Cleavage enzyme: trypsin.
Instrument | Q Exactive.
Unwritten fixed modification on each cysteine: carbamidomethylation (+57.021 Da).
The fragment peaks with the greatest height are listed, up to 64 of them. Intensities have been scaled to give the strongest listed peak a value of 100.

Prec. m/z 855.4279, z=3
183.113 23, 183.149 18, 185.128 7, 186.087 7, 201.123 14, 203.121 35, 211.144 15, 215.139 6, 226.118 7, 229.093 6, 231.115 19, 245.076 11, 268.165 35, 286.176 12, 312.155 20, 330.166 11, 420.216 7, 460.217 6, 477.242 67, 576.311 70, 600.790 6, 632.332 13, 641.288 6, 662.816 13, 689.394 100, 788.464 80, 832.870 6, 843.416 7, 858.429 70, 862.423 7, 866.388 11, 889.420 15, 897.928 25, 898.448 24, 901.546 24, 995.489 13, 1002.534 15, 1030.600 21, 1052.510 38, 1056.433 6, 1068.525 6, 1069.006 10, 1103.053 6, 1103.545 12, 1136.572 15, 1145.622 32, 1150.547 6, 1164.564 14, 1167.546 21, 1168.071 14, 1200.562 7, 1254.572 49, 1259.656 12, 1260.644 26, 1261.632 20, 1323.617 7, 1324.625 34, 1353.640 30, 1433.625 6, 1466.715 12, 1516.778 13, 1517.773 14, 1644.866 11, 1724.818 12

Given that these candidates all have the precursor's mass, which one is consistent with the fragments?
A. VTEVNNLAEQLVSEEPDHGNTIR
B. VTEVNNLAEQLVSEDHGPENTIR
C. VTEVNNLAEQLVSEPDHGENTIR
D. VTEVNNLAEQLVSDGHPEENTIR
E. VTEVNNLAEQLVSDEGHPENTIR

VTEVNNLAEQLVSDGHPEENTIR, option D. Matched b and y ions per candidate: 9 for A, 10 for B, 10 for C, 13 for D and 11 for E.

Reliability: firm, 99%
Peak annotations:
* 632.332 = y5
* 858.429 = y7
* 995.489 = y8
* 1052.510 = y9
* 1167.546 = y10
* 1254.572 = y11
* 1353.640 = y12
* 1466.715 = y13
* 862.423 = y15++
* 897.928 = y16++
* 1068.525 = y19++
* 201.123 = b2
* 330.166 = b3
* 889.420 = y16-NH3++
* 183.113 = b2-H2O
* 312.155 = b3-H2O